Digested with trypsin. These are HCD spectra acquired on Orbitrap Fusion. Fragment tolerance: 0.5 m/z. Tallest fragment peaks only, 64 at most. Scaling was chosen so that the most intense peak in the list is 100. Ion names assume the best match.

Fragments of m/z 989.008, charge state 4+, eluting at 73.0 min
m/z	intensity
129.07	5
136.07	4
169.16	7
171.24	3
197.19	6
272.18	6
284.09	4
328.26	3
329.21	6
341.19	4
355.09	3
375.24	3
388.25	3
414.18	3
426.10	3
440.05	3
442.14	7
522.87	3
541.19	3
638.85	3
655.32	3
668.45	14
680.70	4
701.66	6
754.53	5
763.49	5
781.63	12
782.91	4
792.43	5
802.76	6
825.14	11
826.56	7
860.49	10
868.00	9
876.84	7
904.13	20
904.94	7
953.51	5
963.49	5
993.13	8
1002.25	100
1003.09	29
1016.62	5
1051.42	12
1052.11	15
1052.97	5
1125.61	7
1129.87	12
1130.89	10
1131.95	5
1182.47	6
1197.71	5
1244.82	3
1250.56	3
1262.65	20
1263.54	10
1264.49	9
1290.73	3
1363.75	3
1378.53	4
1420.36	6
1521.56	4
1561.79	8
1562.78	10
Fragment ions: y3 +KLK 388.25, y7 826.56, y11 1290.73, y14 +PSS 1561.79, y14(2+) 781.63, y15(2+) +S 825.14, y16(2+) +A 860.49, y17(2+) +S 904.13, y18(2+) +V 953.51, y19(2+) +P 1002.25, y19(3+) 668.45, y20(2+) +V 1051.42, y22(2+) +GV 1129.87, b14 1378.53, y1-H2O 129.07
Candidate: GTGFNQNNGTGSENFGLGVVPVSASPSSVEVHPVLEKLK - 90%
Modified residues: none
Molecular formula: C173H274N48O58
Calculated mass: 3951.9967 Da
Explained intensity: 43%
Backbone bonds with an ion: 12 of 38
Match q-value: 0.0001
Source protein: YTH domain-containing family protein 3 (Ythdf3, Q8BYK6)
Location: 361-399
Taxon: Mus musculus
Order not fixed by the main ion series: G1-N14, F15-L17, G18-V19, P26-S28, V29-H32, P33-E36, K37-K39